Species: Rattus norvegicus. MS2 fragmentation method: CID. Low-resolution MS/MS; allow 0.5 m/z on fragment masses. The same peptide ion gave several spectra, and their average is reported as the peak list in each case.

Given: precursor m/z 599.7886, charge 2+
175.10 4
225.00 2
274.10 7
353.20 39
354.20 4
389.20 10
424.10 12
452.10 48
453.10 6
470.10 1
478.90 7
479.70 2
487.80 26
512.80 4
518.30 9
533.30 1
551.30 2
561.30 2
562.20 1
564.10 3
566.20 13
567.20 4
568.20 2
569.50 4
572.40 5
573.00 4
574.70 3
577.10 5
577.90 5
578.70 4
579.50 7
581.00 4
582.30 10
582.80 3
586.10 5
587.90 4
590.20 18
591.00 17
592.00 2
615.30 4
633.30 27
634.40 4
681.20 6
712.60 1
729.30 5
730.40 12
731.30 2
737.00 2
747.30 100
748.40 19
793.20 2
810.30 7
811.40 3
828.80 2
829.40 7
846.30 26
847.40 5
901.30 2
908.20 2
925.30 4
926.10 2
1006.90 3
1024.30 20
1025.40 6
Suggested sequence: Q(pyro)IQVNDEDVR - 99%
Modified residues: cyclisation to pyroglutamate on Q1
Fragment assignments:
175.10 → y1
274.10 → y2
353.20 → b3
354.20 → b3 iso1
389.20 → y3
424.10 → a4 or y7++
452.10 → b4
453.10 → b4 iso1
487.80 → y8++
518.30 → y4
566.20 → b5
567.20 → b5 iso1
615.30 → y5-H2O
633.30 → y5
634.40 → y5 iso1
681.20 → b6
729.30 → y6-H2O
747.30 → y6
748.40 → y6 iso1
793.20 → b7-NH3
810.30 → b7
811.40 → b7 iso1
846.30 → y7
847.40 → y7 iso1
908.20 → b8-NH3
925.30 → b8
1024.30 → b9
1025.40 → b9 iso1